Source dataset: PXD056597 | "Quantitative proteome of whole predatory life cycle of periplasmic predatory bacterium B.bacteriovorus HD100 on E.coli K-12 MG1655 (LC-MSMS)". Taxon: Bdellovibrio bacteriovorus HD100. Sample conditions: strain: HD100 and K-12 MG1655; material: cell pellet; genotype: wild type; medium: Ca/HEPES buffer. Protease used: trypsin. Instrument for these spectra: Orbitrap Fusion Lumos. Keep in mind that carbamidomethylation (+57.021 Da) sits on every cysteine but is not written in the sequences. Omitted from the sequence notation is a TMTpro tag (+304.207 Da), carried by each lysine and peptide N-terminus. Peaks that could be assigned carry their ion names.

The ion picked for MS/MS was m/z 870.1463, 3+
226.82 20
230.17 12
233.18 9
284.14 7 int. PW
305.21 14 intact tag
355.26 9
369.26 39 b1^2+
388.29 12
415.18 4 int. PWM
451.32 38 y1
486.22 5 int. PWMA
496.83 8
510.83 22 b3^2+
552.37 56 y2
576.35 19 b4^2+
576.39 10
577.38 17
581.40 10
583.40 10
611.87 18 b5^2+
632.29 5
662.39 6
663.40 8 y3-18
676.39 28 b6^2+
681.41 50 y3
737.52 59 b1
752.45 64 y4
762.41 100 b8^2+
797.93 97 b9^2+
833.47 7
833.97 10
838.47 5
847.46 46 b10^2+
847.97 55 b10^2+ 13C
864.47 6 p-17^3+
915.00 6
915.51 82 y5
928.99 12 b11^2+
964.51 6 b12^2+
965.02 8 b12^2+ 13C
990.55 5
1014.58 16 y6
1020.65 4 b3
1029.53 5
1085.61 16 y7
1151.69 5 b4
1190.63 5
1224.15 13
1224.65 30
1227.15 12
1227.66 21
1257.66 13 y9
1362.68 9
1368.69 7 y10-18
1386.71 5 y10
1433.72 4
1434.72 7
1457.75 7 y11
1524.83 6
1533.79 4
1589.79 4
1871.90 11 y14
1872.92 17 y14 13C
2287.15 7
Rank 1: KPWMAEGDAVYAETK, very strong
Bonds covered: 12 of 14
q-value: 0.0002
Species: Bdellovibrio bacteriovorus
Precursor neutral mass: 2607.417 Da
Stretches of unproven order: P2-W3, G7-D8